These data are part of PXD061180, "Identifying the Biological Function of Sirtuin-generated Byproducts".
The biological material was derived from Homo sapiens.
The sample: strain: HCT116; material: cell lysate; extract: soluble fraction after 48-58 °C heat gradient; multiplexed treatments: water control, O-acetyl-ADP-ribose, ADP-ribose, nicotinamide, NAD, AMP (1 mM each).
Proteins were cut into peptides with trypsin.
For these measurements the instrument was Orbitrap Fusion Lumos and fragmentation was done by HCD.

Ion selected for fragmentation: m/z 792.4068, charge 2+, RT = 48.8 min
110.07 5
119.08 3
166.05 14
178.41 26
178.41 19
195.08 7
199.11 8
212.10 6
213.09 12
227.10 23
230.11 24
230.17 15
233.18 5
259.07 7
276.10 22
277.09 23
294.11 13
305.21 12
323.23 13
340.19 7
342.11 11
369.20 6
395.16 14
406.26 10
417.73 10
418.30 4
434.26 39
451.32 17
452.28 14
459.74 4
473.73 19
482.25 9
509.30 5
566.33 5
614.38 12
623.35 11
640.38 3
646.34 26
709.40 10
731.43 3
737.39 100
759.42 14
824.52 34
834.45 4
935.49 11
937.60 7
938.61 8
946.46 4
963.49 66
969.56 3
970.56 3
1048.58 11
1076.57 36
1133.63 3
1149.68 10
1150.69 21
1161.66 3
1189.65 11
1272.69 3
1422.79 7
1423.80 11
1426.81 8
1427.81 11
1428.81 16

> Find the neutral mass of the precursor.
1582.799 Da, where the mass equals 2 times (m/z − 1.00728).

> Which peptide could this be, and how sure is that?
[TMTpro]-FGGGNPELLTQM[Oxidation], probability 99%

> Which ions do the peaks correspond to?
166.05 -> y1, 230.11 -> y2-CH4SO, 276.10 -> y2-H2O, 277.09 -> y2-NH3, 294.11 -> y2, 305.21 -> intact tag, 340.19 -> int(PEL), 395.16 -> y3, 452.28 -> b1, 509.30 -> b2, 566.33 -> b3, 623.35 -> b4, 709.40 -> a5, 737.39 -> b5, 834.45 -> b6, 935.49 -> a7, 946.46 -> b7-NH3, 963.49 -> b7, 1048.58 -> a8, 1076.57 -> b8, 1161.66 -> a9, 1189.65 -> b9, 1272.69 -> b10-H2O

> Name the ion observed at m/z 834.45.
The m/z 834.45 peak is b6, meaning the first 6 residues (FGGGNP), charge 1+.

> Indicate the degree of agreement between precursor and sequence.
The calculated m/z equals 792.4066; accordingly, the error equals +0.3 ppm.

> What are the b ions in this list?
b1, b2, b3, b4, b5, b6, b7, b8 and b9.

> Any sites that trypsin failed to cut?
Count: 0.